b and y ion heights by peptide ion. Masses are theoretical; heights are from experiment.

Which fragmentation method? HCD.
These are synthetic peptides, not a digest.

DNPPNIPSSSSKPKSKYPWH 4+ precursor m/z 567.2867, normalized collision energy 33
156.077 100 y1
230.077 29 b2
244.127 2 y5³⁺
327.130 3 b3
342.156 3 y2
409.203 2 y6²⁺
419.896 1 y10³⁺
439.209 20 y3
448.907 2 y11³⁺
521.777 11 y8²⁺
538.226 2 b5
539.279 13 y14³⁺
585.825 2 y9²⁺
602.272 7 y4
629.341 4 y10²⁺
642.330 2 b18³⁺
647.339 9 y17³⁺
651.310 3 b6
672.857 7 y11²⁺
679.690 37 y18³⁺
716.373 13 y12²⁺
730.367 2 y5
759.889 14 y13²⁺
808.415 38 y14²⁺
817.399 3 y6
864.957 3 y15²⁺
921.979 2 y16²⁺
970.505 3 y17²⁺
1042.547 9 y8

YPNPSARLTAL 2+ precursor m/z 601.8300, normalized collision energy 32
132.102 8 y1
203.139 4 y2
261.123 15 b2
375.166 10 b3
414.751 14 y8²⁺
471.772 4 y9²⁺
500.764 2 b9²⁺
520.298 21 y10²⁺
536.283 2 b10²⁺
573.372 2 y5
644.409 5 y6
731.441 8 y7
828.494 100 y8
942.537 40 y9
1000.521 1 b9
1039.589 7 y10

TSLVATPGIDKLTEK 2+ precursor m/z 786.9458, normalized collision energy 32
147.113 6 y1
189.087 15 b2
276.155 4 y2
302.171 48 b3
377.203 7 y3
401.239 22 b4
472.277 11 b5
490.287 5 y4
500.787 17 y9²⁺
542.306 3 b11²⁺
551.311 8 y10²⁺
573.324 5 b6
586.830 5 y11²⁺
618.382 12 y5
636.364 7 y12²⁺
692.906 6 y13²⁺
733.409 7 y6
736.422 2 y14²⁺
846.493 2 y7
903.515 8 y8
955.509 3 b10
1000.567 100 y9
1083.604 3 b11
1101.615 32 y10
1172.652 43 y11
1196.688 2 b12
1271.721 11 y12
1384.805 1 y13

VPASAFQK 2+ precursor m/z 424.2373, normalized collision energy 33
147.113 23 y1
197.128 11 b2
268.166 2 b3
275.171 17 y2
374.703 100 y7²⁺
422.240 17 y3
426.235 2 b5
493.277 13 y4
580.309 68 y5
651.346 90 y6
748.399 37 y7

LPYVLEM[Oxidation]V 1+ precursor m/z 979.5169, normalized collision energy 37
118.086 2 y1
211.144 97 b2
265.122 31 y2
374.207 100 b3
394.164 6 y3
473.276 70 b4
507.248 3 y4
586.360 7 b5
715.403 5 b6

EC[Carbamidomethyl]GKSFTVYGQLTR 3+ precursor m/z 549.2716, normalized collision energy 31
175.119 8 y1
276.167 9 y2
290.081 4 b2
369.201 12 y6²⁺
389.251 17 y3
405.676 2 b7²⁺
517.309 18 y4
574.331 100 y5
678.867 4 y12²⁺
709.297 2 b6
737.394 97 y6
758.882 2 y13²⁺
810.345 9 b7
836.462 12 y7
909.413 7 b8
937.510 3 y8
1171.611 1 y10

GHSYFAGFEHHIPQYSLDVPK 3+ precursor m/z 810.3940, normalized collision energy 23
195.088 60 b2
244.166 33 y2
282.120 19 b3
343.234 14 y3
445.183 4 b4
523.779 14 y9²⁺
592.251 11 b5
635.773 44 b11²⁺
648.851 7 y11²⁺
663.289 7 b6
692.315 100 b12²⁺
717.380 12 y12²⁺
883.947 18 y15²⁺
919.465 19 y16²⁺
992.999 18 y17²⁺
996.421 4 b9
1043.974 30 b18²⁺
1046.552 93 y9
1074.531 33 y18²⁺
1093.508 33 b19²⁺
1118.047 84 y19²⁺
1133.480 4 b10
1159.636 11 y10
1383.623 7 b12

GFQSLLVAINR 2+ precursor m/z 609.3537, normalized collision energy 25
175.119 3 y1
205.097 11 b2
289.162 14 y2
333.156 15 b3
402.246 20 y3
420.188 11 b4
473.283 49 y4
507.309 13 y9²⁺
533.272 14 b5
572.352 64 y5
646.356 14 b6
685.436 100 y6
745.424 7 b7
798.520 21 y7
816.461 5 b8
885.552 50 y8
929.545 2 b9
1013.610 8 y9

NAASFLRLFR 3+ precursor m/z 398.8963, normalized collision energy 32
175.119 26 y1
186.087 11 b2
257.124 2 b3
296.190 10 y4²⁺
322.187 8 y2
352.732 55 y5²⁺
426.266 43 y6²⁺
435.271 17 y3
469.782 100 y7²⁺
505.301 95 y8²⁺
540.819 40 y9²⁺

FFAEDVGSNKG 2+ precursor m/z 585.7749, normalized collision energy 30
204.134 5 y2
295.144 45 b2
318.177 6 y3
366.181 11 b3
405.209 6 y4
462.231 22 y5
495.224 3 b4
512.241 4 y10²⁺
561.299 20 y6
610.251 3 b5
676.326 19 y7
805.369 25 y8
876.406 100 y9
1023.474 16 y10